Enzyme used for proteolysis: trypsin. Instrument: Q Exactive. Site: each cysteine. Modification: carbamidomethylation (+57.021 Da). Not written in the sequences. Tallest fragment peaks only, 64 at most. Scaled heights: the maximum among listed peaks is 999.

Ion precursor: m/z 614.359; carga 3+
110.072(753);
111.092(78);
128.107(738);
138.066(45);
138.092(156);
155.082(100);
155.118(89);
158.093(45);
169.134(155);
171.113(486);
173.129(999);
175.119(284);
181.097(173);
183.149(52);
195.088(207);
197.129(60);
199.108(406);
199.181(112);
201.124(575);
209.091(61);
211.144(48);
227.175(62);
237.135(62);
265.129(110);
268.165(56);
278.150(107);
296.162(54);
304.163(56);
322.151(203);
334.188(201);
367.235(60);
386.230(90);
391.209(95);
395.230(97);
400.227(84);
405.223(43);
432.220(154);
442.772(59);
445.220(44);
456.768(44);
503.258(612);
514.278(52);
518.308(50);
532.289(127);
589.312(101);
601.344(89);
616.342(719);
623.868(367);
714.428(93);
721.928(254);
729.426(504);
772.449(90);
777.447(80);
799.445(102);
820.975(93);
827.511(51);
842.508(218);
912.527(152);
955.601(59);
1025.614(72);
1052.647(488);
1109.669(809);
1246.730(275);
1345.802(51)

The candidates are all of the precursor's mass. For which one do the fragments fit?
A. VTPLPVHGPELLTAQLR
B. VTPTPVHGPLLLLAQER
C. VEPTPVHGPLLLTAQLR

VTPTPVHGPLLLLAQER, option B. Number of matched b and y ions: 6 for A, 17 for B and 3 for C.

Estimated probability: 0.99
Peaks accounted for: {"173.129": "a2", "1109.669": "y10", "110.072": "H immonium", "616.342": "y5", "503.258": "y4", "201.124": "b2", "729.426": "y6", "1052.647": "y9", "171.113": "int TP-CO", "199.108": "int TP", "623.868": "y11²⁺", "175.119": "y1", "1246.730": "y11", "721.928": "y13²⁺", "842.508": "y7", "195.088": "int HG", "334.188": "int PVH", "181.097": "int TP-H2O", "169.134": "int PV-CO", "432.220": "y3", "532.289": "int PTPVH", "199.181": "int LL-CO", "278.150": "int PTP-H2O", "589.312": "int PTPVHG", "155.082": "int GP", "395.230": "int PTPV", "391.209": "int PVHG", "820.975": "y15²⁺", "772.449": "y14²⁺", "601.344": "int PVHGPL", "227.175": "int LL", "237.135": "int VH", "197.129": "int PV", "955.601": "y8", "268.165": "int GPL", "304.163": "y2", "296.162": "int PTP", "183.149": "int PL-CO", "1345.802": "y12", "211.144": "int PL", "158.093": "y1-NH3", "405.223": "int HGPL"}